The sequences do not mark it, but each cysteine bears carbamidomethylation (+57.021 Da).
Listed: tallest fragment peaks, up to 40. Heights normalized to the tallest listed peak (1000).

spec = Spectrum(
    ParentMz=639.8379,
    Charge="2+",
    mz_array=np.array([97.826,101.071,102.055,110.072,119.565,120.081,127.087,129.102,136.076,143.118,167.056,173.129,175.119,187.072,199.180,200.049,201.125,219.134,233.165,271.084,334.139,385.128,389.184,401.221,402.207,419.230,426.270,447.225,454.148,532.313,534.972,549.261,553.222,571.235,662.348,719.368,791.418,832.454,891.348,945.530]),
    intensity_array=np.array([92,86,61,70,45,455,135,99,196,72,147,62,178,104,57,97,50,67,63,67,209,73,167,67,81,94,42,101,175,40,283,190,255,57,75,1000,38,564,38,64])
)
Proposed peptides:
- EGFLLGLSGTER | 99%
Mods: none
Monoisotopic mass: 1277.6616 Da
Mass error: -0.2 ppm
Matched intensity: 55%
From protein: Transcriptional regulator (F7R07_17875, A0A643EJ98)
Protein positions: 253-264
Protein's organism: Pseudomonas aeruginosa
Observed mass: 1277.661 Da
Assignments: 102.055 (a1) | 120.081 (imm F) | 173.129 (int(LS-CO)) | 175.119 (y1) | 187.072 (b2) | 201.125 (int(LS)) | 334.139 (b3) | 419.230 (a4) | 447.225 (b4) | 549.261 (y5) | 662.348 (y6) | 719.368 (y7) | 832.454 (y8) | 945.530 (y9)

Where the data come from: The biological material was derived from Pseudomonas aeruginosa BWHPSA046. The sample: strain: PAO1; material: total cell lysate; extract: streptavidin enrichment of desthiobiotin-clicked proteins. The proteins were cleaved with trypsin. Instrument: Q Exactive Plus. Processing: isotope clusters collapsed and converted to charge 1; other peaks left as measured.